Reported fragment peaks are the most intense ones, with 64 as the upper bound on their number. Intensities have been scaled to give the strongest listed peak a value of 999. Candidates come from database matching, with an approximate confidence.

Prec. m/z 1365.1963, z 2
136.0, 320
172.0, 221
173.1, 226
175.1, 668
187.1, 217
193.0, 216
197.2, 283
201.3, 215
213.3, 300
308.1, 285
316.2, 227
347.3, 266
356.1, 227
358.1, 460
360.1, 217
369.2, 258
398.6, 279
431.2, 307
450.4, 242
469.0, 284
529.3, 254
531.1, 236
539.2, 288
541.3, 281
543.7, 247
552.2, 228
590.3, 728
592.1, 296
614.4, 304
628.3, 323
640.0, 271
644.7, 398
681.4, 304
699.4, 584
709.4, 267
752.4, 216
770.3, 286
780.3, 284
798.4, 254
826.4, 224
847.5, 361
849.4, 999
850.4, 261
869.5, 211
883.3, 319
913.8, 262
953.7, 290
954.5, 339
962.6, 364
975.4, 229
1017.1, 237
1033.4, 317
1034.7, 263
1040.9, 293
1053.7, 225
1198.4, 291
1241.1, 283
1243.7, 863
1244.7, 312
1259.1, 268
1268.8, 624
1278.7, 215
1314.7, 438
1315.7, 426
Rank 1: VPGGSGGGSAAALAAYQAPLAIGSDTGGSIR, 0.90
Mods: none; Formula: C116H189N35O41; Monoisotopic mass: 2728.3780 Da; Precursor error: +0.0 ppm; Matched intensity: 41%; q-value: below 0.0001; Neutral mass: 2728.378 Da; Order not shown by the fragments: V1-P2, G3-A11, L13-A14, A15-Q17, P19-L20, G23-D25, T26-I30
Peak assignments:
  136.0 imm Y
  175.1 y1
  197.2 b2
  541.3 a8
  590.3 y6
  628.3 a9
  709.4 b10-H2O
  770.3 a11
  780.3 b11-H2O
  798.4 b11
  849.4 y9
  850.4 y9 M+1
  869.5 b12
  954.5 a13
  962.6 y10
  1033.4 y11
  1053.7 b14
  1243.7 y13
  1244.7 y13 M+1
  1314.7 y14
  1315.7 y14 M+1

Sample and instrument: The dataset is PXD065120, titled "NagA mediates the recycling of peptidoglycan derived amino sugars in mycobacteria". The sample was obtained from Mycolicibacterium smegmatis. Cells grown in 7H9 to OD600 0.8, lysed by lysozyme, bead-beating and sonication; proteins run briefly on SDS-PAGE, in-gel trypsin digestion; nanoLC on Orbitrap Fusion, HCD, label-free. Recorded for this sample: material: whole cells; medium: Middlebrook 7H9; time: mid-exponential phase (OD600 0.8); genotype: nagA deletion mutant. For digestion, trypsin was used. For these measurements the instrument was Orbitrap Fusion. Fragment masses are of low resolution, good to about 0.5 m/z.